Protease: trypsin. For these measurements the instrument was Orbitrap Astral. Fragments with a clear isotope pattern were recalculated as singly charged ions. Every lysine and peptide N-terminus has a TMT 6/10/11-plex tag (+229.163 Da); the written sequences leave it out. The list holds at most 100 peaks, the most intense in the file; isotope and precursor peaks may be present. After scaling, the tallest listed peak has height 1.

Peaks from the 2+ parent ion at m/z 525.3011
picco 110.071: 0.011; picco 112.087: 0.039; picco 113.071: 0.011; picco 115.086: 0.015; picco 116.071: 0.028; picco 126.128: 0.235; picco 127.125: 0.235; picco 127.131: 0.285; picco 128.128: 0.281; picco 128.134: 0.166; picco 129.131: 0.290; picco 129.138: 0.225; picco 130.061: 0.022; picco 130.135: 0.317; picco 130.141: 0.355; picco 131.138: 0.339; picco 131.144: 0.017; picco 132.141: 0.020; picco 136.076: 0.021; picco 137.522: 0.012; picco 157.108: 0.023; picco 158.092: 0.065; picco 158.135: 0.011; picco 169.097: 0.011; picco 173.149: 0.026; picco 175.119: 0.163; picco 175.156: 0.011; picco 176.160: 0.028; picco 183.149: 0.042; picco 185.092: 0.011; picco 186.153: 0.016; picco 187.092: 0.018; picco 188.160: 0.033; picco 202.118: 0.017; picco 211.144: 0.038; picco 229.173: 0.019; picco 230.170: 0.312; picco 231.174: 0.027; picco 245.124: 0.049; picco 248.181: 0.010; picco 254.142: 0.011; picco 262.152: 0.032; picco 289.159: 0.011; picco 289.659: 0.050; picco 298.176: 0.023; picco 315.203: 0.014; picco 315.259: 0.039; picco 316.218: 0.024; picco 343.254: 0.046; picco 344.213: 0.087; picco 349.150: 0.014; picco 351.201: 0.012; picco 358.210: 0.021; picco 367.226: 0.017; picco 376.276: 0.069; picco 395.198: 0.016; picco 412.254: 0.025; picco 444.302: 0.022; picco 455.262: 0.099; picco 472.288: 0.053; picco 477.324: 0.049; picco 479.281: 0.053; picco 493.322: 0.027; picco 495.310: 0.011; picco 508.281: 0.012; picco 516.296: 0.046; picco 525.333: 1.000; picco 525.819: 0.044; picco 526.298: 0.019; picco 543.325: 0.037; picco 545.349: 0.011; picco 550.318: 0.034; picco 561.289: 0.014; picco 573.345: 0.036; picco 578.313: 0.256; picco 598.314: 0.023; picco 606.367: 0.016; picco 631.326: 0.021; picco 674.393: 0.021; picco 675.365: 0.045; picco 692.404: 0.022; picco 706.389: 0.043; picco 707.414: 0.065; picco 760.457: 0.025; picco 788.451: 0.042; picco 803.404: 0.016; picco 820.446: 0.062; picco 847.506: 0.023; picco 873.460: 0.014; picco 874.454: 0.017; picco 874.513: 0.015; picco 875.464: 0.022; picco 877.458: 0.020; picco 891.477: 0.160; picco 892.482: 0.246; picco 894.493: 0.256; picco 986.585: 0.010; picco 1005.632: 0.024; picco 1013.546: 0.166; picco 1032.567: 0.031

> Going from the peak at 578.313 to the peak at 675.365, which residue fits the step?
The step is 97.052; proline (P) has residue mass 97.053 and matches it.

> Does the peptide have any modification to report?
Negative.

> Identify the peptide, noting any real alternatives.
NYAPLSR, confident, 99%

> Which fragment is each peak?
112.087: immonium R-NH3, 126.128: tag reporter, 127.125: tag reporter, 127.131: tag reporter, 128.128: tag reporter, 128.134: tag reporter, 129.131: tag reporter, 129.138: tag reporter, 130.135: tag reporter, 130.141: tag reporter, 131.138: tag reporter, 131.144: tag reporter, 132.141: tag reporter 13C, 136.076: immonium Y, 157.108: y1-H2O, 158.092: y1-NH3, 175.119: y1, 230.170: cleaved tag, 231.174: cleaved tag 13C, 245.124: y2-NH3, 262.152: y2, 298.176: int(PLS), 316.218: a1, 344.213: b1, 358.210: y3-NH3, 455.262: y4-NH3, 472.288: y4, 479.281: a2, 516.296: precursor-H2O^2+, 543.325: y5, 550.318: a3, 561.289: b3-NH3, 578.313: b3, 675.365: b4, 706.389: y6, 760.457: a5, 788.451: b5

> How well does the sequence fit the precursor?
m/z (calc) = 525.3007; error = +0.8 ppm.

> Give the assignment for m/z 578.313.
That peak, m/z 578.313, is b3: the first 3 residues (NYA), charge 1+.

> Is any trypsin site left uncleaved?
Missed sites: 0.